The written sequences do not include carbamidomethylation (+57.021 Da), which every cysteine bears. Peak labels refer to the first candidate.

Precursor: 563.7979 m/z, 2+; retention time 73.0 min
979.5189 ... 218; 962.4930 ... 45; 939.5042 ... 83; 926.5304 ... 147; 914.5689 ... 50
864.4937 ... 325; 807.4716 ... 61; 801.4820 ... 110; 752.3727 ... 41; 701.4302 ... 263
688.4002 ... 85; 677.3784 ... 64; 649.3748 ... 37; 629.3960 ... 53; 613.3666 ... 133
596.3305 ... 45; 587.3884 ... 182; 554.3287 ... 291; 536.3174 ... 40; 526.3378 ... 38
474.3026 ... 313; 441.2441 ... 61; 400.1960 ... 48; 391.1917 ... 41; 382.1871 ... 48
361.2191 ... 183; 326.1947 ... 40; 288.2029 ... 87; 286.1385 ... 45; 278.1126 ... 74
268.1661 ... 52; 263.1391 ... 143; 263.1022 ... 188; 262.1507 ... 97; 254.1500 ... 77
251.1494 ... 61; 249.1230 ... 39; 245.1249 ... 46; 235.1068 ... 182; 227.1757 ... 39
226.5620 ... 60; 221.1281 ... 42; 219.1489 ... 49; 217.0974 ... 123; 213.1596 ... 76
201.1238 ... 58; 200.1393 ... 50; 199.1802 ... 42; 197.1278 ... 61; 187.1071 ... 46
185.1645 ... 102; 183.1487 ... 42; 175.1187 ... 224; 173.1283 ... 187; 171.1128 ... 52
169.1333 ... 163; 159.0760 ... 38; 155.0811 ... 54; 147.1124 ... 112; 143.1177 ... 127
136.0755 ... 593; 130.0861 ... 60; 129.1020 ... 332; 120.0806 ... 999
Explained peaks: 175.1187 y(1)+; 262.1507 y(2)+; 361.2191 y(3)+; 474.3026 y(4)+; 587.3884 y(5)+; 701.4302 y(6)+; 864.4937 y(7)+; 979.5189 y(8)+; 263.1022 b(2)+; 245.1249 y(2)-NH3+; 962.4930 y(8)-NH3+; 235.1068 a(2)+; 185.1645 int LV-CO; 187.1071 int VS; 199.1802 int LL-CO; 213.1596 int LV; 227.1757 int LL; 278.1126 int YN; 120.0806 imm. F; 136.0755 imm. Y
Peptide: FDYNLLVSR, 99%
Elemental formula: C52H79N13O15 | Calculated mass: 1125.5819 Da | Error: -0.5 ppm | Matched intensity: 54% | Bonds covered: 8 of 8 | Taxon: Fervidobacterium pennivorans | Precursor neutral mass: 1125.581 Da | Residues the ladder does not order: none

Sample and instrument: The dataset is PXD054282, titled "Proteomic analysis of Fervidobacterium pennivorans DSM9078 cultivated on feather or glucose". The sample originates from Fervidobacterium pennivorans DSM 9078. Protease: trypsin. Instrument: Orbitrap Exploris 480.